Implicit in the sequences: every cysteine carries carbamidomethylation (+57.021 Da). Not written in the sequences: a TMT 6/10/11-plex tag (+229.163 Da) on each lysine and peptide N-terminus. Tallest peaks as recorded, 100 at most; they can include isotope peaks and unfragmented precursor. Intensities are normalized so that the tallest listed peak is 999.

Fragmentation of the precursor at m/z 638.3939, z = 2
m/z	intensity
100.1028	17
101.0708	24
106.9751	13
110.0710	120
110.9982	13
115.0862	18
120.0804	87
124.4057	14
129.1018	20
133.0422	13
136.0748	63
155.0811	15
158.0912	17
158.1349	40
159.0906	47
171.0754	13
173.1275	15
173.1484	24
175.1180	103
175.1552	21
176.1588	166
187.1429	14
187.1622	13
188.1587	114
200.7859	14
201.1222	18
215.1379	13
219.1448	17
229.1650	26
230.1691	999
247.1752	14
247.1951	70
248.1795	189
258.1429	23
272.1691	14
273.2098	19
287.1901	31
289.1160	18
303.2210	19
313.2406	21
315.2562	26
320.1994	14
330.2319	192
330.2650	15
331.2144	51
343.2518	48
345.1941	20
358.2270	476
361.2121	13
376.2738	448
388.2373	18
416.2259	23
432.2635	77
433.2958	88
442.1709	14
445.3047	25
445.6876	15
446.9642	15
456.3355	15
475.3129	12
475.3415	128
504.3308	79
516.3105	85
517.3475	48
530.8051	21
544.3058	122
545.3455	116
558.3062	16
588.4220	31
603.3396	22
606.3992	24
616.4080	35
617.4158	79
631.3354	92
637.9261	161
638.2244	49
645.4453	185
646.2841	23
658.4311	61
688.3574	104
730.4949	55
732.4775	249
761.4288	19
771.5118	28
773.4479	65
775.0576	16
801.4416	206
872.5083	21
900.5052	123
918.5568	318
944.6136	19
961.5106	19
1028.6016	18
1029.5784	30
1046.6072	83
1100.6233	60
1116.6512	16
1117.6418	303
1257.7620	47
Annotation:
101.0708  imm(Q)
159.0906  imm(W)
230.1691  intact tag
258.1429  int(SGL)
330.2319  a1
358.2270  b1
376.2738  y1
475.3415  y2
516.3105  a2
544.3058  b2
588.4220  y3
603.3396  a3
631.3354  b3
645.4453  y4
688.3574  b4
732.4775  y5
773.4479  a5
801.4416  b5
872.5083  a6
900.5052  b6
918.5568  y6
Leading candidate: QWSGLVK (confidence 99%)
Modifications: only the fixed ones
Chemical formula: C54[13C]8H100N12[15N]2O14
Calculated mass: 1274.7753 Da
Intensity explained: 54%
Bond coverage: 6 of 6
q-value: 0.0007
Organism: Nematostella vectensis
Residues the ladder does not order: none

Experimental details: Biological source: Nematostella vectensis. Sample conditions: material: decellularized mesoglea (extracellular matrix). The protease used was trypsin. These spectra were measured on Q Exactive.